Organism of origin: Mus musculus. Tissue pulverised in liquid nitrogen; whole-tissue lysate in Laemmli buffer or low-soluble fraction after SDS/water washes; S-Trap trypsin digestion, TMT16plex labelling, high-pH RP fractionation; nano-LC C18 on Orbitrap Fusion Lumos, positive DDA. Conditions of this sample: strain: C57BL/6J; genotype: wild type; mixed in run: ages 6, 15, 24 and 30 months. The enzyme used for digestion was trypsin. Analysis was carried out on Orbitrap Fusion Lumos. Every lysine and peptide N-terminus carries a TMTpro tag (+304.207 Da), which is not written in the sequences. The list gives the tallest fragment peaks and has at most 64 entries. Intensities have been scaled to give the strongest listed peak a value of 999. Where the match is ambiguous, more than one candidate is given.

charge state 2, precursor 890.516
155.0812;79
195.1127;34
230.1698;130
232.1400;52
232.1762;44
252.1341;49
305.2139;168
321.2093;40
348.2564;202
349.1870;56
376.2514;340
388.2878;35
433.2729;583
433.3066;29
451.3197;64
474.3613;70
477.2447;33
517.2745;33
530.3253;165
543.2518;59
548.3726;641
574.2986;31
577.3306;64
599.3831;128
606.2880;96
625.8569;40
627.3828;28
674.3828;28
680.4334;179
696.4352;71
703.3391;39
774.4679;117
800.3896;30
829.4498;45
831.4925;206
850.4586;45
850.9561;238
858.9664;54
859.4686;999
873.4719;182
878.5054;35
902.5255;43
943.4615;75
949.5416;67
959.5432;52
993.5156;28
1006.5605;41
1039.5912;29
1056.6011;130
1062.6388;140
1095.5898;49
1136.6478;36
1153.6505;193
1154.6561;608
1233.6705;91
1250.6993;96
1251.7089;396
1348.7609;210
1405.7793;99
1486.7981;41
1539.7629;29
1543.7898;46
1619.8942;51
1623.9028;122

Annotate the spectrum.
[(252.1341, "internal GPP"), (305.2139, "whole tag"), (348.2564, "a1"), (349.1870, "internal GPPP"), (376.2514, "b1"), (433.2729, "b2"), (433.3066, "y1-H2O"), (451.3197, "y1"), (477.2447, "internal PPPGAG"), (517.2745, "internal PPPPGA"), (530.3253, "b3"), (548.3726, "y2"), (577.3306, "y9++"), (599.3831, "a4"), (625.8569, "y10++"), (627.3828, "b4"), (674.3828, "y11++"), (774.4679, "y4"), (831.4925, "y5"), (878.5054, "b7"), (902.5255, "y6"), (949.5416, "b8"), (959.5432, "y7"), (1006.5605, "b9"), (1056.6011, "y8"), (1153.6505, "y9"), (1233.6705, "y10-NH3"), (1250.6993, "y10")]

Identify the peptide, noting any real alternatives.
AGPPPPGAGPEPK (confidence 0.99)

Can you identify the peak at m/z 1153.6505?
For m/z 1153.6505, the assignment is y9: the last 9 residues (PPGAGPEPK), charge 1+.

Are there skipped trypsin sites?
No.

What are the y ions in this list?
y1, y2, y4, y5, y6, y7, y8, y9, y10 and y11.